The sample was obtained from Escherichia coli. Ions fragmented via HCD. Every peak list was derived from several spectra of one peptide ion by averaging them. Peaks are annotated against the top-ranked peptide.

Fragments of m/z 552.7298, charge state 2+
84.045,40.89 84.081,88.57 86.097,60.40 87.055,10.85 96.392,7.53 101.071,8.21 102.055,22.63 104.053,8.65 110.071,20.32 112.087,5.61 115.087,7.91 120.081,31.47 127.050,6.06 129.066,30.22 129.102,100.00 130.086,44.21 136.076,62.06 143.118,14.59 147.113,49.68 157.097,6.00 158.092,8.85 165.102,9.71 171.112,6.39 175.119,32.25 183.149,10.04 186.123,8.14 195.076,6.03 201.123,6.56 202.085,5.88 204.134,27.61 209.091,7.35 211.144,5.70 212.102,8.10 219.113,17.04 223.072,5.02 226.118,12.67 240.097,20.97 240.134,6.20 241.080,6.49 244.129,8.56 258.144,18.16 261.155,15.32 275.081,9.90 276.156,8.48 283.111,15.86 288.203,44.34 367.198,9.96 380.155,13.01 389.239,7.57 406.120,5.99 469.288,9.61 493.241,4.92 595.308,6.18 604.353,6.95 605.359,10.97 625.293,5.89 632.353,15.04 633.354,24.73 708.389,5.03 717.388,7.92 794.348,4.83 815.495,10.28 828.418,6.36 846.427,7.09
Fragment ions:
| m/z | ion |
|---|---|
| 147.113 | y1+ |
| 276.156 | y2+ |
| 389.239 | y3+ |
| 794.348 | y6+ |
| 129.102 | y1-H2O+ |
| 130.086 | y1-NH3+ |
| 258.144 | y2-H2O+ |
| 283.111 | a2+ |
| 406.120 | int(NC(cam)M) |
| 84.045 | imm(E-H2O) |
| 84.081 | imm(K-NH3) |
| 86.097 | imm(L/I) |
| 87.055 | imm(N) |
| 102.055 | imm(E) |
| 104.053 | imm(M) |
| 136.076 | imm(Y) |
Shortlist:
  M(ox)YNC(cam)MLEK, probability 0.85
  MYNC(cam)M(ox)LEK, probability 0.10
PTMs: oxidation on M1 and carbamidomethylation on C4
Order taken from the database: M1-Y2, N3-M5